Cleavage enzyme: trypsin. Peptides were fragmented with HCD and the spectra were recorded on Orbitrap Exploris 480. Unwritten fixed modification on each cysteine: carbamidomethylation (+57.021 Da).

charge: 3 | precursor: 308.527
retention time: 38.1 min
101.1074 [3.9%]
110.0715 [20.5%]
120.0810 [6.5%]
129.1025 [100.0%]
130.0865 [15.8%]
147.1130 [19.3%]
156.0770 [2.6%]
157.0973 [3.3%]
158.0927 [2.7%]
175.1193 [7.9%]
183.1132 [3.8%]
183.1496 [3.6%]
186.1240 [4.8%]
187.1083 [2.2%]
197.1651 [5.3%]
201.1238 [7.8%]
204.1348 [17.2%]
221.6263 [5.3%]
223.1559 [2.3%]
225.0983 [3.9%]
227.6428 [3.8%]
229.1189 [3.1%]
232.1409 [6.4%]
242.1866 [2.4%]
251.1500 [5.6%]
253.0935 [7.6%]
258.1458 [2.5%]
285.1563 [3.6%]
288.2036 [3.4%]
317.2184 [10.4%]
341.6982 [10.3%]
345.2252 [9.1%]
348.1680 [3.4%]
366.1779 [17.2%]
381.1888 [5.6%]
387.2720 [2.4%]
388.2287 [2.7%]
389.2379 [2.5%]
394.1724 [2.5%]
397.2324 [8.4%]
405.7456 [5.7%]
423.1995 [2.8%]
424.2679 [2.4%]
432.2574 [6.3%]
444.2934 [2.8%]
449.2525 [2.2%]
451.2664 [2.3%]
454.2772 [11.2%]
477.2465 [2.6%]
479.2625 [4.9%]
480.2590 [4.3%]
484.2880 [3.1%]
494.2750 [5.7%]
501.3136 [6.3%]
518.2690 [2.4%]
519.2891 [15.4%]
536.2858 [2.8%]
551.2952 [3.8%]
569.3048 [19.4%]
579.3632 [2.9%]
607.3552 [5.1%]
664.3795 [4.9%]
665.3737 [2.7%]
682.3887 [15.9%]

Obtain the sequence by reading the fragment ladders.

Precursor m/z 308.527, charge 3+, neutral mass 922.559 Da.

Beginning at water plus a proton (19.018), read the y ions from the C-terminus:
y1 147.1130: +128.0952 = K
y2 204.1348: +57.0218 = G
y3 317.2184: +113.0836 = L/I
y4 454.2772: +137.0588 = H
y5 569.3048: +115.0276 = D
y6 682.3887: +113.0839 = L/I
Subtracting the last y ion from MH+: 241.18 = a gap consistent with K + L/I

b ions, from the N-terminus, starting at a proton (1.007):
b2 242.1866: +241.1793 = a gap consistent with K + L/I
b 607.3552: +365.1686 = a gap that this step does not resolve
Step from the last b ion to MH+ less water: 298.20 = a gap that this step does not resolve

What the steps support is {241.1793}LDHLGK; they leave the rest open. L stands for leucine or isoleucine, which have the same mass.

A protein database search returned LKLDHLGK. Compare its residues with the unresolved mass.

Gap 241.1793 -> LK (241.179)
Its calculated mass is 922.560 Da, and the precursor gives 922.559.

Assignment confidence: confident, 99%
Peak identities:
y1 147.1130
y2 204.1348
y3 317.2184
y4 454.2772
y4^2+ 227.6428
y5 569.3048
y5^2+ 285.1563
y6 682.3887
y6^2+ 341.6982
y7^2+ 405.7456
b2 242.1866
b5 607.3552
b7^2+ 389.2379
y1-H2O 129.1025
y1-NH3 130.0865
y2-H2O 186.1240
y2-NH3 187.1083
y5-H2O 551.2952
y6-H2O 664.3795
y7-NH3^2+ 397.2324
a5 579.3632
LDH internal 366.1779
DHLG internal 423.1995
LDHL internal 479.2625
KLDH internal 494.2750
immonium K 101.1074
immonium H 110.0715